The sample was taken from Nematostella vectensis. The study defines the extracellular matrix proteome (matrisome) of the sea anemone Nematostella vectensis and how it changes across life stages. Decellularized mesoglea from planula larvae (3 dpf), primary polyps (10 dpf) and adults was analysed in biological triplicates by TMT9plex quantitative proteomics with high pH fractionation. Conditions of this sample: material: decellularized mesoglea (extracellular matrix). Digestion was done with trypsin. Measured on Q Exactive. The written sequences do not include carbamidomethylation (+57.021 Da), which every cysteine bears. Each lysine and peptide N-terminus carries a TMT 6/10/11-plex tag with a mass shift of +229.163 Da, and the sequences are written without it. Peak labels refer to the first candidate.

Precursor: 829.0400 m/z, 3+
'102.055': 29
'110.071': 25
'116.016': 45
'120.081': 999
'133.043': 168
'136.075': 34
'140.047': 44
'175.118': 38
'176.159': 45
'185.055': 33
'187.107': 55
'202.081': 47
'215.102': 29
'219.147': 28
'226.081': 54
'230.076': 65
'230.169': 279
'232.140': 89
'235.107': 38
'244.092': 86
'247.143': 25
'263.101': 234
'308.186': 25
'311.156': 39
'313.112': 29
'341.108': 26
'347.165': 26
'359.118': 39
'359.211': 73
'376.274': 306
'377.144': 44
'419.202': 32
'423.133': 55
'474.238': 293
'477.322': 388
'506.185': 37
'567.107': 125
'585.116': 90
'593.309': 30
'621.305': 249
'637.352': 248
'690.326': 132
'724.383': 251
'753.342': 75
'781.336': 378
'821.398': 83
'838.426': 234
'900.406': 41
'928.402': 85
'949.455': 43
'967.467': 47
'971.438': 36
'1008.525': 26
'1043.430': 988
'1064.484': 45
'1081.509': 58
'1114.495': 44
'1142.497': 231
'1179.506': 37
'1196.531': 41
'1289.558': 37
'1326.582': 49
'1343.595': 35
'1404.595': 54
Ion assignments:
| m/z | ion |
|---|---|
| 102.055 | immonium E |
| 120.081 | immonium F |
| 133.043 | immonium C(cam) |
| 187.107 | int DV-CO |
| 202.081 | int NS |
| 215.102 | int DV |
| 219.147 | int VF-CO |
| 226.081 | int NE-H2O |
| 230.076 | int DN |
| 230.169 | tag ion |
| 235.107 | int DF-CO |
| 244.092 | int NE |
| 247.143 | int VF |
| 263.101 | int DF |
| 341.108 | int DNE-H2O |
| 359.118 | int DNE |
| 359.211 | b1 |
| 376.274 | y1 |
| 377.144 | int FDN |
| 423.133 | int DFC |
| 474.238 | b2 |
| 477.322 | y2 |
| 506.185 | int FDNE |
| 593.309 | a3 |
| 621.305 | b3 |
| 637.352 | y3 |
| 724.383 | y4 |
| 753.342 | a4 |
| 781.336 | b4 |
| 821.398 | y5-NH3 |
| 838.426 | y5 |
| 900.406 | a5 |
| 928.402 | b5 |
| 949.455 | y6-H2O |
| 967.467 | y6 |
| 1043.430 | b6 |
| 1064.484 | y7-NH3 |
| 1081.509 | y7 |
| 1114.495 | a7 |
| 1142.497 | b7 |
| 1179.506 | y8-NH3 |
| 1196.531 | y8 |
| 1289.558 | b8 |
| 1326.582 | y9-NH3 |
| 1343.595 | y9 |
| 1404.595 | b9 |
Interpretation: EDFCFDVFDNENSCTK 0.99
Modifications: only the fixed ones
Monoisotopic mass: 2484.0979 Da
Bonds covered: 15 of 15
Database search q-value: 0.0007
Observed mass: 2484.098 Da
Order not shown by the fragments: none